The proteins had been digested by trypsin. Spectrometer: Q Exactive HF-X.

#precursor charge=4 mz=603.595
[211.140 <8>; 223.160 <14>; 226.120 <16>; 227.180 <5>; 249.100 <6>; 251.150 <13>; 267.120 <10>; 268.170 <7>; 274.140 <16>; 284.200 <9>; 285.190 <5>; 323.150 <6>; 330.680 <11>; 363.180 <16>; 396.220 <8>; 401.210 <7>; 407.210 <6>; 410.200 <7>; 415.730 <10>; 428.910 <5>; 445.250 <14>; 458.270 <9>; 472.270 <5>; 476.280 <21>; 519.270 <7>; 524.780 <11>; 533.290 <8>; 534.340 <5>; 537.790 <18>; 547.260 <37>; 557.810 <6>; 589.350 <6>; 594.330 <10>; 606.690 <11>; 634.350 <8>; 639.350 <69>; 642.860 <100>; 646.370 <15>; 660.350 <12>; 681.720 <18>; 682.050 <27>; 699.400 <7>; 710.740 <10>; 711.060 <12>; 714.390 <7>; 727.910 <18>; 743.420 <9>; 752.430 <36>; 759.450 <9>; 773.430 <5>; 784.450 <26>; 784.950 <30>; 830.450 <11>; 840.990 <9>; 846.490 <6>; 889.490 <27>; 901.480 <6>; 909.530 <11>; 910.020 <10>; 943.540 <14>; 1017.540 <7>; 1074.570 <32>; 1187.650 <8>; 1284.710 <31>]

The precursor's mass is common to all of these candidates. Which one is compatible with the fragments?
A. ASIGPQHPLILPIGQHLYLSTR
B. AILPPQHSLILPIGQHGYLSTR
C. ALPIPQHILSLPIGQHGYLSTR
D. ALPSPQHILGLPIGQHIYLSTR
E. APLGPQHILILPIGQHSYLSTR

Choose D, ALPSPQHILGLPIGQHIYLSTR. A count of matched b and y ions gives 15 for A, 4 for B, 3 for C, 21 for D and 3 for E.

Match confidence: high, 99%
Fragment annotation: 642.860 is y11²⁺, 639.350 is y5, 547.260 is int. PSPQH, 752.430 is y6, 1074.570 is y9, 1284.710 is y11, 784.950 is y14²⁺ M+1, 682.050 is y18³⁺ M+1, 889.490 is y7, 784.450 is y14²⁺, 476.280 is y4, 537.790 is y9²⁺, 681.720 is y18³⁺, 727.910 is y13²⁺, 226.120 is int. PQ, 363.180 is int. PQH, 646.370 is int. PQHILG, 445.250 is y7²⁺, 251.150 is int. HI, 660.350 is int. PSPQHI, 909.530 is y16²⁺, 606.690 is y16³⁺, 710.740 is y19³⁺, 594.330 is b6, 840.990 is y15²⁺, 458.270 is y4-H2O, 284.200 is int. ILG, 1187.650 is y10, 634.350 is y11-NH3²⁺, 699.400 is y12²⁺, 1017.540 is y8, 589.350 is int. PQHIL, 428.910 is y11³⁺